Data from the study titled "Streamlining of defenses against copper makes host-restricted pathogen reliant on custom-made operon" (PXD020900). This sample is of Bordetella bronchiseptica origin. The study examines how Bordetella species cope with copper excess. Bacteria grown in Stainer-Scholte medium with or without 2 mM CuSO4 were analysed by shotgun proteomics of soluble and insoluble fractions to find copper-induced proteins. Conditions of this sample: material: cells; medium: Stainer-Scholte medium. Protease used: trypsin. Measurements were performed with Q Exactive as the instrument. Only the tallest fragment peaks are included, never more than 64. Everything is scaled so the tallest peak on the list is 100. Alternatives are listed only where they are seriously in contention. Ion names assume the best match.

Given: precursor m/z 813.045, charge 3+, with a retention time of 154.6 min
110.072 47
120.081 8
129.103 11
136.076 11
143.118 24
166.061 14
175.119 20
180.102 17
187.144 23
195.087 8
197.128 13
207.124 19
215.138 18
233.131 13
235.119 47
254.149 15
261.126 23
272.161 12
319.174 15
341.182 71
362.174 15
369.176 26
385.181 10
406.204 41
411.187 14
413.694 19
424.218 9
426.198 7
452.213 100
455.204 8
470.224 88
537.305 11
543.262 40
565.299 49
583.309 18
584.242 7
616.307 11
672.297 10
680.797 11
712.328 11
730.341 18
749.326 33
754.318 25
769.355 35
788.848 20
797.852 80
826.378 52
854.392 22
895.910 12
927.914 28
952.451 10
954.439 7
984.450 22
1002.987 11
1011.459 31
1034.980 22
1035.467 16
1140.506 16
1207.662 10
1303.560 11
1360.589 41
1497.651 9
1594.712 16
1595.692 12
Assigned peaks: 175.119 -> y1, 319.174 -> y3, 406.204 -> y4, 543.262 -> y5, 769.355 -> y7, 385.181 -> y7(2+), 826.378 -> y8, 413.694 -> y8(2+), 954.439 -> y9, 1011.459 -> y10, 1140.506 -> y11, 1303.560 -> y12, 1360.589 -> y13, 680.797 -> y13(2+), 1497.651 -> y14, 749.326 -> y14(2+), 1594.712 -> y15, 797.852 -> y15(2+), 854.392 -> y16(2+), 927.914 -> y17(2+), 984.450 -> y18(2+), 1034.980 -> y19(2+), 369.176 -> b4, 470.224 -> b5, 583.309 -> b6, 730.341 -> b7, 788.848 -> y15-H2O(2+), 895.910 -> y17-CH4SO(2+), 952.451 -> y18-CH4SO(2+), 452.213 -> b5-H2O, 565.299 -> b6-H2O, 712.328 -> b7-H2O, 341.182 -> a4, 187.144 -> LT-CO internal, 195.087 -> HG internal, 197.128 -> LT-H2O internal, 207.124 -> PH-CO internal, 215.138 -> LT internal, 233.131 -> LM(ox)-CO internal, 235.119 -> PH internal, 254.149 -> GLT-H2O internal, 261.126 -> LM(ox) internal, 272.161 -> GLT internal, 362.174 -> TLM(ox) internal, 455.204 -> PHGY internal, 584.242 -> PHGYE internal, 110.072 -> Imm-H, 136.076 -> Imm-Y
Peptide: (pyro)-QSGLTLM(ox)LPHGYEGQGPEHSSGR - confident
Modifications: cyclisation to pyroglutamate on the N-terminus and oxidation on M7
Chemical formula: C103H157N31O36S
Monoisotopic mass: 2436.1128 Da
Explained intensity: 86%
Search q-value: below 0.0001
Organism: Bordetella bronchiseptica
Neutral mass: 2436.113 Da
Stretches of unproven order: Q1-L4, P17-E18, S21-G22